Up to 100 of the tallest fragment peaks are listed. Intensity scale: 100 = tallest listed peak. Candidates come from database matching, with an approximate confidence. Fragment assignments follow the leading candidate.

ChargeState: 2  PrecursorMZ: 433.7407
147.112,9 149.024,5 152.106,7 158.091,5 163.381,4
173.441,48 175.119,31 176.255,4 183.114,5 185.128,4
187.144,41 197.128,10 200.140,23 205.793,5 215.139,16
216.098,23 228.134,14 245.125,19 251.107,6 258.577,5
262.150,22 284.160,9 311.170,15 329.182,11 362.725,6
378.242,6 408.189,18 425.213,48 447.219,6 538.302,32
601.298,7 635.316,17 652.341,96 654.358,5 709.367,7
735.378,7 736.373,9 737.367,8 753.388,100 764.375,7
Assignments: 158.091 (y1-NH3); 175.119 (y1); 187.144 (a2); 197.128 (b2-H2O); 200.140 (int. NI-CO); 215.139 (b2); 216.098 (int. TN); 228.134 (int. NI); 245.125 (y2-NH3); 262.150 (y2); 311.170 (b3-H2O); 329.182 (b3); 408.189 (y3-NH3); 425.213 (y3); 538.302 (y4); 635.316 (y5-NH3); 652.341 (y5); 735.378 (y6-H2O); 736.373 (y6-NH3); 753.388 (y6)
Putative IDs:
* ITNIYSR (99%)
Mods: none
Formula: C38H63N11O12
Intensity explained: 77%
Cleavages seen: 6 of 6
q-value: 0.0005
Protein: ABC-type transport system,alkanesulfonates-family extracellular solute-binding protein (ssuA, Q18C04)
Species: Clostridioides difficile

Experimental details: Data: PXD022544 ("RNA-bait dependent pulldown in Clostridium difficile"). The material is from Clostridioides difficile 630. The sample: strain: 630; material: cell lysate; extract: RNA-bait pull-down eluate (streptavidin beads). The peptides come from proteins digested with trypsin. The spectra come from Orbitrap Fusion, and fragmentation was by HCD.